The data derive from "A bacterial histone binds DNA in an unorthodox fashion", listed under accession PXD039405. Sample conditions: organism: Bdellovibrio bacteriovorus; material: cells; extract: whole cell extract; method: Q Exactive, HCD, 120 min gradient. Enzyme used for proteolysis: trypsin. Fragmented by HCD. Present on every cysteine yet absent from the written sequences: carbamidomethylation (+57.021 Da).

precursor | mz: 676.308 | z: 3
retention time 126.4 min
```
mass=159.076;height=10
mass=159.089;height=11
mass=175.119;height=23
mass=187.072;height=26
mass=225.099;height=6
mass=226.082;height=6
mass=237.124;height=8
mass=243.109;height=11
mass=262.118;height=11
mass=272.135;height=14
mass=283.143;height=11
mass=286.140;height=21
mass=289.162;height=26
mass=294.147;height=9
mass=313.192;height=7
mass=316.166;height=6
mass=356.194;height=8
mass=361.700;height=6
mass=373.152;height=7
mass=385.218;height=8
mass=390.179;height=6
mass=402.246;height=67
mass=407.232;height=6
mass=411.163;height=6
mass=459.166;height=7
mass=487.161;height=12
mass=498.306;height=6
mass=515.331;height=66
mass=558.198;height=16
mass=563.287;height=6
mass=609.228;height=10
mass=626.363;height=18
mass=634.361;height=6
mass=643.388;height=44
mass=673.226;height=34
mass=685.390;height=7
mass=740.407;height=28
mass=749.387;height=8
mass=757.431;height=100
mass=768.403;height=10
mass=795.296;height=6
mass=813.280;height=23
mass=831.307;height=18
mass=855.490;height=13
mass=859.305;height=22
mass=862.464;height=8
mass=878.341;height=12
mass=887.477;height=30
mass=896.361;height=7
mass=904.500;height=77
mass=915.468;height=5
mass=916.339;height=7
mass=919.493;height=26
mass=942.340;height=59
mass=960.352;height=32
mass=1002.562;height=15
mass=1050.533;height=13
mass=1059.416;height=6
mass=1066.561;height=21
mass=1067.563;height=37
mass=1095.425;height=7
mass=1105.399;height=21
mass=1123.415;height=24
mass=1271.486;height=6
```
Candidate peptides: {"DM[+15.9949]SHADWTYFNQLLNR": "very high"}
PTMs: oxidation on M2; Molecular formula: C89H127N25O28S; Theoretical neutral mass: 2025.9003 Da; Intensity explained: 78%; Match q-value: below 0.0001; Neutral mass: 2025.902 Da
Ion assignments:
757.431,y6
904.500,y7
402.246,y3
515.331,y4
942.340,b8-18
643.388,y5
1067.563,y8
673.226,b6
960.352,b8
887.477,y7-17
740.407,y6-17
289.162,y2
187.072,int. AD
1123.415,b9
175.119,y1
859.305,b7
1105.399,b9-18
626.363,y5-17
831.307,a7
558.198,b5
272.135,y2-17
1050.533,y8-17
487.161,b4
243.109,int. NQ
262.118,int. FN
159.089,Imm-W
609.228,b6-64
159.076,int. AD-28
385.218,y3-17
356.194,int. NQL
373.152,int. ADW
459.166,a4
1095.425,a9
390.179,int. FNQ
411.163,int. SHAD
225.099,int. SH
498.306,y4-17
1059.416,b9-64